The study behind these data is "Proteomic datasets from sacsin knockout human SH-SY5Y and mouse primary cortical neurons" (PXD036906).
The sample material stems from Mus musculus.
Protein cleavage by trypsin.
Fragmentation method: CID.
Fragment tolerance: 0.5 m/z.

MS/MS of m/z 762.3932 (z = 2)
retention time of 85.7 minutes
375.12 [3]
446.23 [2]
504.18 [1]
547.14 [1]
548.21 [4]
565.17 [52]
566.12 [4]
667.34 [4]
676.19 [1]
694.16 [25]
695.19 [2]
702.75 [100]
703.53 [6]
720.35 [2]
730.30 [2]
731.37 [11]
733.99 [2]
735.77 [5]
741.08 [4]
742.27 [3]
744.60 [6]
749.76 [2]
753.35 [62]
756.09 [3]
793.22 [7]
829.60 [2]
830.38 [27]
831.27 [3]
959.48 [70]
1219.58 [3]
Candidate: [TMT6plex]-VSDTVVEPYNAT
P(correct): 90%
Calculated mass: 1522.7718 Da | Intensity explained: 65% | Specificity: one end was not made by the enzyme | Stretches of unproven order: V1-V5, P8-Y9, N10-T12
Peak identities:
y5-H2O: 547.14
y5-NH3: 548.21
y5: 565.17
y5 M+1: 566.12
y6-H2O: 676.19
y6: 694.16
y6 M+1: 695.19
b5: 731.37
p-H2O++: 753.35
y7: 793.22
b6: 830.38
b6 M+1: 831.27
b7: 959.48
b9: 1219.58